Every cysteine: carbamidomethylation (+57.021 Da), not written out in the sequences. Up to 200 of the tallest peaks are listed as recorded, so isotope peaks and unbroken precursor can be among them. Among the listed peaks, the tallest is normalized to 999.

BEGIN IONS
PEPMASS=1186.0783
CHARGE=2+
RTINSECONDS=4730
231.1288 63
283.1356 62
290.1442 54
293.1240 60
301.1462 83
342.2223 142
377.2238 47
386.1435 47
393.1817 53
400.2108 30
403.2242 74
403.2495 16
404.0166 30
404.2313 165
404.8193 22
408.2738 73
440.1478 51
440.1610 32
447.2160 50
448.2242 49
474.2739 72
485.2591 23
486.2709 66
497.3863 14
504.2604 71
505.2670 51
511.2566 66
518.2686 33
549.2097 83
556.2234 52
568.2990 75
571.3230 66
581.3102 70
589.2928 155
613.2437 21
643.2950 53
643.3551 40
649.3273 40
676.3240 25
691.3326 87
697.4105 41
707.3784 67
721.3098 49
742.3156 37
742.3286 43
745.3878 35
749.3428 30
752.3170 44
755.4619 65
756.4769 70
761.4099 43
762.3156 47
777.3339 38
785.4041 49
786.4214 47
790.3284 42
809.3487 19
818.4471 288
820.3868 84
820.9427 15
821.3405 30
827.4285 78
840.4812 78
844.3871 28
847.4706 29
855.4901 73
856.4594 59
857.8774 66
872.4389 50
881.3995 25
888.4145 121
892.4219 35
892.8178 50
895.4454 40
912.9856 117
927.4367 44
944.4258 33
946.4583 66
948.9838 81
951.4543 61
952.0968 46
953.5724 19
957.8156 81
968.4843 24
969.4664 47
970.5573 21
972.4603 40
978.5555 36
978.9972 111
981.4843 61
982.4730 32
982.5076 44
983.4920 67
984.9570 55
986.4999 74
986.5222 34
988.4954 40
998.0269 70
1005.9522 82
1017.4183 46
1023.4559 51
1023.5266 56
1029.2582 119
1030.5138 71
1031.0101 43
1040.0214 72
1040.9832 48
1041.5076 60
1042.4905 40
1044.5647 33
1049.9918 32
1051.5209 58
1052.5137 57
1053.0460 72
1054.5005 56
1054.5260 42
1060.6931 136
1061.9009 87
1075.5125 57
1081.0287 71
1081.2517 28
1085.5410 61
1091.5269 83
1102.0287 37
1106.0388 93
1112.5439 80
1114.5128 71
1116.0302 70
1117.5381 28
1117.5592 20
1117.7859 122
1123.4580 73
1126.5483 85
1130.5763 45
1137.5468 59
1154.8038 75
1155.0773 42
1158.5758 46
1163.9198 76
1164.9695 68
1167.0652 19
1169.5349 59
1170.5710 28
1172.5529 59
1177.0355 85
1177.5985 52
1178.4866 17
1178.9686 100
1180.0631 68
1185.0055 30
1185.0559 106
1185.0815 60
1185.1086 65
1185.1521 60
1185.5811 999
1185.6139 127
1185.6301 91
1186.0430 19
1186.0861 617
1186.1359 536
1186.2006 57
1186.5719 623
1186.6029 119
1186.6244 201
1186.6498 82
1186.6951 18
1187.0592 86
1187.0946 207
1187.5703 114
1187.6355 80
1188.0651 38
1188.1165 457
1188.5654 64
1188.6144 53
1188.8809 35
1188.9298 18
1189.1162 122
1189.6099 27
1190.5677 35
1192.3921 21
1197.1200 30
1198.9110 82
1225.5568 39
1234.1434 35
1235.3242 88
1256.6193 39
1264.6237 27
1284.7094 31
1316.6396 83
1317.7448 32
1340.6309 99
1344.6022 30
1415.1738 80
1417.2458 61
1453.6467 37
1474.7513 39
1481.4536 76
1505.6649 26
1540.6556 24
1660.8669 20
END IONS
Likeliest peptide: AAFLADPVSNMAMAYGSSLAAQGK
Match probability: 55%
Competing matches: none in contention
Neutral mass: 2370.142 Da
Assignments: b3 at 290.1442 | y4 at 403.2242 | b5 at 474.2739 | b6 at 589.2928 | y8 at 761.4099 | b8 at 785.4041 | y9 at 818.4471 | b9 at 872.4389 | b10-H2O at 968.4843 | b10-NH3 at 969.4664 | y10 at 981.4843 | y20^2 at 984.9570 | b10 at 986.4999 | y21^2 at 1041.5076 | y22-H2O^2 at 1106.0388 | b11 at 1117.5381 | b12-H2O at 1170.5710 | p-H2O^2 at 1177.0355

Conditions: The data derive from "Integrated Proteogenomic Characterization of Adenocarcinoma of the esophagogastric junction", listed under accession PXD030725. The material is from Homo sapiens. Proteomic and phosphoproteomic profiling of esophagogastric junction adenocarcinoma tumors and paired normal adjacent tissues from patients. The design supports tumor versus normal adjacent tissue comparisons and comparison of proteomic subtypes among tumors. Sample conditions: material: esophagogastric junction tissue. Protease used: trypsin. The mass spectrometer was autoflex.